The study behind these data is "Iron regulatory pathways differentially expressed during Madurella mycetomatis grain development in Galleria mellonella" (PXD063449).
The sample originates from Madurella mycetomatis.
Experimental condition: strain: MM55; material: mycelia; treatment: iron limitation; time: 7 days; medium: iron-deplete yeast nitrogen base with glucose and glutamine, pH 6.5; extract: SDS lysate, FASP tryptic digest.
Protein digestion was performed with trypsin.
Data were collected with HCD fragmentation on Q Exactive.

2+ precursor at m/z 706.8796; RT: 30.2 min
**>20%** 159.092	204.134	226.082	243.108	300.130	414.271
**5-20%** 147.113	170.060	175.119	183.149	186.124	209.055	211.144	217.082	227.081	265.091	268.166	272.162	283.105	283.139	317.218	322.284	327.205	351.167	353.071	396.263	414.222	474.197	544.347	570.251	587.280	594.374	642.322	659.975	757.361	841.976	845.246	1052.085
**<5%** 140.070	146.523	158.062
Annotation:
y1	147.113
y2	204.134
y3	317.218
y4	414.271
b2	243.108
b3	300.130
y2-H2O	186.124
y4-H2O	396.263
b2-NH3	226.082
b3-NH3	283.105
internal IP-CO	183.149
internal IP	211.144
internal PLG	268.166
internal GIT	272.162
First choice: NQGITGSNNIPLGK (strong, 90%)
Modifications: none | Monoisotopic mass: 1411.7419 Da | Precursor error: +1.9 ppm | Share of listed intensity explained: 60% | Backbone bonds with an ion: 6 of 13 | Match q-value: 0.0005 | Organism: Madurella mycetomatis | Precursor neutral mass: 1411.745 Da | Order taken from the database: N1-Q2, I4-I10